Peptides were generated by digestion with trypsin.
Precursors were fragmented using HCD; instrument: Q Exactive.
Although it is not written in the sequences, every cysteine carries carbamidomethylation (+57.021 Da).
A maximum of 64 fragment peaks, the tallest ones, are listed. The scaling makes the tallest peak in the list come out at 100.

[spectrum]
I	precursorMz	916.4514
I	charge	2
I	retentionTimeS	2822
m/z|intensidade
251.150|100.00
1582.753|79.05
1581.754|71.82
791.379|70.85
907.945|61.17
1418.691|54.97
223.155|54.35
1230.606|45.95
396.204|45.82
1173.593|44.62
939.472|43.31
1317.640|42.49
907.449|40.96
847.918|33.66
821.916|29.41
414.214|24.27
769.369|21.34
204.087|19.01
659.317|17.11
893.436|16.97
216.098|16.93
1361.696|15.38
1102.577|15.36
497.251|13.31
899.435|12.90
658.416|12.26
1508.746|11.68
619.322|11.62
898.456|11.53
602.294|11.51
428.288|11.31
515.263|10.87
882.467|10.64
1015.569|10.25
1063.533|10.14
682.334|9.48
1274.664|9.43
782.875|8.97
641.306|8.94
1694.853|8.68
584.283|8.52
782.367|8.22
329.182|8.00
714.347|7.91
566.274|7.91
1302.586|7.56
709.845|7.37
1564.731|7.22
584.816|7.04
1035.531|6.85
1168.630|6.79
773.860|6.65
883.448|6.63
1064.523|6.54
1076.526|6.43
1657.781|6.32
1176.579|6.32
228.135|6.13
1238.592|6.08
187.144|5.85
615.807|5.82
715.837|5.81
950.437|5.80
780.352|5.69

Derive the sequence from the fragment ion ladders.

The precursor sits at m/z 916.4514 with charge 2+, so the neutral mass is 1830.888 Da.

Series: y; read from: C-terminus; start: water plus a proton (19.018):
y? 682.334: +663.316 = an unread stretch
y? 769.369: +87.035 = S
y? 939.472: +170.103 = a gap that fits A + V, or G + L/I (order open)
y? 1076.526: +137.054 = H
y? 1173.593: +97.067 = P
y? 1230.606: +57.013 = G
y? 1317.640: +87.034 = S
y? 1418.691: +101.051 = T
y? 1581.754: +163.063 = Y
y? 1694.853: +113.099 = L/I
Last y ion to whole peptide (MH+): 137.04 = H

Take a proton (1.007) as the start and read the b series from the N-terminus:
b2 251.150: +250.143 = a gap that fits H + L/I (order open)
b3 414.214: +163.064 = Y
b4 515.263: +101.049 = T
b5 602.294: +87.031 = S
b6 659.317: +57.023 = G
b8 893.436: +234.119 = a gap that fits A + Y, or F + S, or H + P (order open)
b10 1063.533: +170.097 = a gap that fits A + V, or G + L/I (order open)
b? 1657.781: +594.248 = an unread stretch
From: last b ion; to: whole peptide (MH+ - H2O); difference: 156.10 = R

Across the two ladders, b 1657.781 to the complement of y 682.334: 507.21 = an unread stretch

Sequence with mass gaps: HLYTSGPH{170.097}S{507.21}R. Mass does not tell L from I, so L stands for either.

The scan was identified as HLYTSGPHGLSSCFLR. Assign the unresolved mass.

GL accounts for the 170.097 gap (calc. 170.106).
SC(+57.02)FL accounts for the 507.21 gap (calc. 507.215).
The whole peptide comes to 1830.884 Da, against 1830.888 measured.

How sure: 0.99
Fragment ions: b2 (251.150), y14 iso1 (1582.753), y14 (1581.754), y14^2+ (791.379), prec-17^2+ (907.945), y13 (1418.691), a2 (223.155), y11 (1230.606), b3-18 (396.204), y10 (1173.593), y8 (939.472), y12 (1317.640), prec-18^2+ (907.449), y15^2+ (847.918), b3 (414.214), y6 (769.369), b6 (659.317), b8 (893.436), b4-18 (497.251), b5 (602.294), b4 (515.263), b10 (1063.533), y5 (682.334), y14-17^2+ (782.875), b6-18 (641.306), y15 (1694.853), b5-18 (584.283), y14-18^2+ (782.367), y13^2+ (709.845), y14-17 (1564.731), y9 (1076.526), b15 (1657.781), y11^2+ (615.807), b9 (950.437)